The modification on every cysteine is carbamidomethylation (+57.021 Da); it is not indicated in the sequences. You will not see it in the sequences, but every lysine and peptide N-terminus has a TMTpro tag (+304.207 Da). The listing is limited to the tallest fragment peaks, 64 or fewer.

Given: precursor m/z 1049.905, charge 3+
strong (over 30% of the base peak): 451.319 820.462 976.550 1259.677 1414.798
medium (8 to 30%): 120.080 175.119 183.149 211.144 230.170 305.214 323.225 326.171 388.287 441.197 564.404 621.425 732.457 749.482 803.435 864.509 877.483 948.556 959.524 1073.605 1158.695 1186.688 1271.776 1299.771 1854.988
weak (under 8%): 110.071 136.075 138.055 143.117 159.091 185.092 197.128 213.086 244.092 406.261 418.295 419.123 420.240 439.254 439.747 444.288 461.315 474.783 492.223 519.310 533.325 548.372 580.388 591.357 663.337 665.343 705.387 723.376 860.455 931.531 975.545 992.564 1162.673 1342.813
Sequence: RFPDGVPLLDPIDDMGIQDQGLK
Match confidence: 99%
Modifications: only the fixed ones
Elemental formula: C128[13C]14H229N31[15N]4O42S
Matched intensity: 76%
Order taken from the database: F2-D4, P11-D14, G16-I17
Marked peaks: y1 at 451.319, y2 at 564.404, y3 at 621.425, y4 at 749.482, y5 at 864.509, y6 at 992.564, y8 at 1162.673, b1 at 461.315, b4 at 820.462, b5 at 877.483, b6 at 976.550, b7 at 1073.605, b8 at 1186.688, b9 at 1299.771, b10 at 1414.798, b14 at 1854.988, y4-NH3 at 732.457, y6-NH3 at 975.545, b2-NH3 at 591.357, b4-NH3 at 803.435, b5-NH3 at 860.455, b6-NH3 at 959.524, a2 at 580.388, a6 at 948.556, a8 at 1158.695, a9 at 1271.776, internal-PL-CO at 183.149, internal-PD-CO at 185.092, internal-VP at 197.128, internal-PL at 211.144, internal-PD at 213.086, internal-QD at 244.092, internal-LDP at 326.171, internal-DDMG at 419.123, internal-PLLD at 439.254, internal-DPID at 441.197, imm(F) at 120.080, cleaved tag at 305.214

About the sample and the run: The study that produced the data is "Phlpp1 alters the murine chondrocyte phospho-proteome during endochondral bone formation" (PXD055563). The sample comes from Mus musculus. The sample: material: chondrocytes; extract: total protein (unenriched); fraction: 03. Protein cleavage by trypsin. The mass spectrometer was Orbitrap Fusion Lumos.